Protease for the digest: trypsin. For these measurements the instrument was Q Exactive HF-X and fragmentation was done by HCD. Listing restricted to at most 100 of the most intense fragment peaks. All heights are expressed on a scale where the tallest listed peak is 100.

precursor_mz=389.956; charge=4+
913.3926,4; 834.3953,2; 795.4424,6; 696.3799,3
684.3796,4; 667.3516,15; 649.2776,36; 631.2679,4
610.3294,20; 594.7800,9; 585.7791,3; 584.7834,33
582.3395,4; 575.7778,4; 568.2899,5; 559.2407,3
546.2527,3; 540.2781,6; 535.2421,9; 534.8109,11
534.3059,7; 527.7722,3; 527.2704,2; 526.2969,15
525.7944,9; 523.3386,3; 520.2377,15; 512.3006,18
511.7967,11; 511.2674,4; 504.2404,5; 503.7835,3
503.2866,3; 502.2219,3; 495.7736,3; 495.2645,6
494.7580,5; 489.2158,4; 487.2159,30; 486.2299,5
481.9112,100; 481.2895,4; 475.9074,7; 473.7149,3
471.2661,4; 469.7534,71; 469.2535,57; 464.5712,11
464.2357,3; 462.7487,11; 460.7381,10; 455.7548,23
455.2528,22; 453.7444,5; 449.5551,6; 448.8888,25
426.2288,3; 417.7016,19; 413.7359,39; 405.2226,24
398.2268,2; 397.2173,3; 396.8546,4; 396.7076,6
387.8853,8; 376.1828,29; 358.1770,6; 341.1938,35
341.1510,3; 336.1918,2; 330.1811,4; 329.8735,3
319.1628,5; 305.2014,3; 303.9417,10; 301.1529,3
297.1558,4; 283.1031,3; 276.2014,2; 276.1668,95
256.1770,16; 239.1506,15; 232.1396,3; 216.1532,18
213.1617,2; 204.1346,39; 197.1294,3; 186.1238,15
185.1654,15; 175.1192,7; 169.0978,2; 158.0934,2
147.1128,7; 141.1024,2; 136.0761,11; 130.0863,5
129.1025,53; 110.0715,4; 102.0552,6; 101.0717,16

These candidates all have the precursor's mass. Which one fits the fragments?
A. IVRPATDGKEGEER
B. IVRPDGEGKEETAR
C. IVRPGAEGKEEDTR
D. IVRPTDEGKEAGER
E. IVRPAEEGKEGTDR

The answer is C.

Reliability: 99%
Peak identities: 102.0552 (immonium E), 158.0934 (y1-NH3), 175.1192 (y1), 185.1654 (a2), 213.1617 (b2), 276.1668 (y2), 396.8546 (y11(3+)), 417.7016 (y7(2+)), 448.8888 (y12(3+)), 473.7149 (y8-NH3(2+)), 481.9112 (y13(3+)), 502.2219 (y4-H2O), 520.2377 (y4), 523.3386 (b5), 540.2781 (int. PGAEGK), 546.2527 (y10(2+)), 585.7791 (y11-H2O(2+)), 594.7800 (y11(2+)), 631.2679 (y5-H2O), 649.2776 (y5), 834.3953 (y7)